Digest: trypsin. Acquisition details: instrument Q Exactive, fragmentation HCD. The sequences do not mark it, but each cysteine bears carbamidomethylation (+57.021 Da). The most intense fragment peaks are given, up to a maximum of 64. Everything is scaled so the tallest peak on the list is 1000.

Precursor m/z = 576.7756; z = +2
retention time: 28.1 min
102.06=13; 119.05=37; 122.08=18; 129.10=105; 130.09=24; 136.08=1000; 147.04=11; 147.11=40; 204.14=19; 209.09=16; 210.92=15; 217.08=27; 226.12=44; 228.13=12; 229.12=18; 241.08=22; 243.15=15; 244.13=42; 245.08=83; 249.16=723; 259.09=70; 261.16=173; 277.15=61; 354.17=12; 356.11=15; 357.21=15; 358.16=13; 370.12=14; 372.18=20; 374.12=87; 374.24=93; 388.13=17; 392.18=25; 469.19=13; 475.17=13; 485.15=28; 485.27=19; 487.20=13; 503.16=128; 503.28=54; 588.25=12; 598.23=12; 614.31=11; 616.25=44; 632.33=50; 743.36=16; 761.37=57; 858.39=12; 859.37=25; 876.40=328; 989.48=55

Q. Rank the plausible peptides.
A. YIDEEELNK - secure

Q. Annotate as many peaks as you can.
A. 102.06 is imm(E), 129.10 is y_1-H2O, 130.09 is y_1-NH3, 136.08 is imm(Y), 147.11 is y_1, 217.08 is int(DE-CO), 228.13 is int(LN), 229.12 is int(ID), 241.08 is int(EE-H2O), 243.15 is y_2-H2O, 244.13 is y_2-NH3, 245.08 is int(DE), 249.16 is a_2, 259.09 is int(EE), 261.16 is y_2, 277.15 is b_2, 354.17 is int(EEL-H2O), 356.11 is int(DEE-H2O), 357.21 is y_3-NH3, 358.16 is int(IDE), 370.12 is int(EEE-H2O), 372.18 is int(EEL), 374.12 is int(DEE), 374.24 is y_3, 388.13 is int(EEE), 392.18 is b_3, 485.27 is y_4-H2O, 487.20 is int(IDEE), 503.16 is int(DEEE), 503.28 is y_4, 614.31 is y_5-H2O, 632.33 is y_5, 743.36 is y_6-H2O, 761.37 is y_6, 858.39 is y_7-H2O, 859.37 is y_7-NH3, 876.40 is y_7, 989.48 is y_8

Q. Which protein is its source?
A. Heat shock protein 90 (hsp90, A0A0M4HFL9), residues 270 to 278; number of other genes with the same peptide: 2.